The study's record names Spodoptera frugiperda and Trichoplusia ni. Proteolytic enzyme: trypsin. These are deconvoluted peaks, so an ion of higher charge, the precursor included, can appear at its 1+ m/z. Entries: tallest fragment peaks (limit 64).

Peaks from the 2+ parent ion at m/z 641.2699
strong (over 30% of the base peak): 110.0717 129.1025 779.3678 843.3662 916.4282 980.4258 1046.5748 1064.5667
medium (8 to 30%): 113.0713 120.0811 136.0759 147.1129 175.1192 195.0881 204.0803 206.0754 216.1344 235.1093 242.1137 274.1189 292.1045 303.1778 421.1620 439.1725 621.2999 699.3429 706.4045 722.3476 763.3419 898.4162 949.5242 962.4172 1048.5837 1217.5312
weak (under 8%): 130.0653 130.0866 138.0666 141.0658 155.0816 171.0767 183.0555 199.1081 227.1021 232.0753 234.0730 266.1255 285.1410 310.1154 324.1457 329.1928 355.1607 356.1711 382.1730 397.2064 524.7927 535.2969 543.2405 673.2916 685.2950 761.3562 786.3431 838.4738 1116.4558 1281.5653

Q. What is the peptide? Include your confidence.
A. DWHGTYEAM(ox)R, probability 0.99

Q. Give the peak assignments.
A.
- 110.0717: imm(H)
- 136.0759: imm(Y)
- 175.1192: y1+
- 274.1189: a2+
- 329.1928: y3-CH4SO+
- 421.1620: b3-H2O+
- 439.1725: b3+
- 621.2999: y5-CH4SO+
- 685.2950: y5+
- 722.3476: y6-CH4SO+
- 779.3678: y7-CH4SO+
- 786.3431: y6+
- 843.3662: y7+
- 916.4282: y8-CH4SO+
- 962.4172: y8-H2O+
- 980.4258: y8+

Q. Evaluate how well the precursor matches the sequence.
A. Calc. m/z 641.2695, error +0.6 ppm.

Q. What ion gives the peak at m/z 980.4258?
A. Identity of m/z 980.4258: y8+ - the last 8 residues (HGTYEAMR), charge 1+.

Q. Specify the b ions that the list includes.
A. b3.